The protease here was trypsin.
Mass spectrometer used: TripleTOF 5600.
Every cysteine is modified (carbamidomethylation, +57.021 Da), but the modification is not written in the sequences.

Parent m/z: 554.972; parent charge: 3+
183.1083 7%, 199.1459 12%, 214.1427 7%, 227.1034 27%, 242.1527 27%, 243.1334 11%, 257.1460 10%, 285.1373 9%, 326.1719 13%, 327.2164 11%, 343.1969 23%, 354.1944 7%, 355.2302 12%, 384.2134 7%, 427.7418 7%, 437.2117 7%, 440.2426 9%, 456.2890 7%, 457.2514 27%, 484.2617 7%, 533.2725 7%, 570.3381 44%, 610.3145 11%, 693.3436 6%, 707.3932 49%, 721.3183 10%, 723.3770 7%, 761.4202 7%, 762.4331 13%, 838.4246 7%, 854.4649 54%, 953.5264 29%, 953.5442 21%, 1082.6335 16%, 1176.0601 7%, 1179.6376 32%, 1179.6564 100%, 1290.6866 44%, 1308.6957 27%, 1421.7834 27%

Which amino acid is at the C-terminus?
Arginine (R)

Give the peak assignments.
457.2514,y4+
570.3381,y5+ +L
707.3932,y6+ +H
354.1944,y6++
854.4649,y7+ +F
427.7418,y7++
953.5264,y8+ +V
1179.6376,y10+ +PE
1308.6957,y11+ +E
242.1527,b3+ +AGL
355.2302,b4+ +L
533.2725,y9-NH3++
227.1034,int. EP
243.1334,int. LE
285.1373,int. FH
326.1719,int. PEV

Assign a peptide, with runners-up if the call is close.
AGLLEPEVFHLNPAR
Match confidence: 99%

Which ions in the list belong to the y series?
y4, y5, y6, y7, y8, y10 and y11.

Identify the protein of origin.
Carnitine O-palmitoyltransferase 2, mitochondrial (Cpt2, P52825), residues 168 to 182.